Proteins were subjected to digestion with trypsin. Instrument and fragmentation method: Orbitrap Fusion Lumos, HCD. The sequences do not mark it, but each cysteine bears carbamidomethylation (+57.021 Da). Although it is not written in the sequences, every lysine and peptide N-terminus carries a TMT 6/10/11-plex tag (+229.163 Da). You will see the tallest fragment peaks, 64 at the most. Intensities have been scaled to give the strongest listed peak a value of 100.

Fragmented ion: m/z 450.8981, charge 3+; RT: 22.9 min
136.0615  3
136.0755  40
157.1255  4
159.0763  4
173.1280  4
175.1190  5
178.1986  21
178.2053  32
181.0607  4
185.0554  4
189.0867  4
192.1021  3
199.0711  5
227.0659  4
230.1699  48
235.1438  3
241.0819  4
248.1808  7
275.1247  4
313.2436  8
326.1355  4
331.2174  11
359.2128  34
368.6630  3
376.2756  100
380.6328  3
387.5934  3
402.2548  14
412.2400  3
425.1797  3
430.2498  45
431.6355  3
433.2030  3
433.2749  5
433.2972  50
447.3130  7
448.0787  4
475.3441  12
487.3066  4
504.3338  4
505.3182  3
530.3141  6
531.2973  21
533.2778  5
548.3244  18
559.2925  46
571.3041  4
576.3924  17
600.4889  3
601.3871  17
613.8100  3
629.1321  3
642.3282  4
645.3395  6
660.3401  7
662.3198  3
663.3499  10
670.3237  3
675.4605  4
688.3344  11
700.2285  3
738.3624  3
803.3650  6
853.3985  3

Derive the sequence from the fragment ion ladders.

The precursor sits at m/z 450.8981 with charge 3+, so the neutral mass is 1349.672 Da.

With water plus a proton (19.018) as the starting point, the y ladder from the C-terminus reads:
y1 376.2756: +357.2578 = K(+229.16)
y2 433.2972: +57.0216 = G
y3 548.3244: +115.0272 = D
y4 663.3499: +115.0255 = D
From the final y ion to the full peptide (MH+): 687.33 = an unresolved gap

b ions, from the N-terminus, starting at a proton (1.007):
b1 359.2128: +358.2055 = E with the terminal +229.16
b2 430.2498: +71.0370 = A
b3 559.2925: +129.0427 = E
b4 688.3344: +129.0419 = E
b5 803.3650: +115.0306 = D
Gap between the last b ion and the whole peptide (MH+, less water): 529.30 = an unresolved gap

Sequence matched: EAEEDDGK (theoretical mass 1349.672 Da).

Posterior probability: 99%
Assignments: 230.1699 whole tag; 331.2174 a1+; 359.2128 b1+; 376.2756 y1+; 402.2548 a2+; 412.2400 b2-H2O+; 430.2498 b2+; 433.2972 y2+; 530.3141 y3-H2O+; 531.2973 a3+; 548.3244 y3+; 559.2925 b3+; 645.3395 y4-H2O+; 660.3401 a4+; 663.3499 y4+; 670.3237 b4-H2O+; 688.3344 b4+; 803.3650 b5+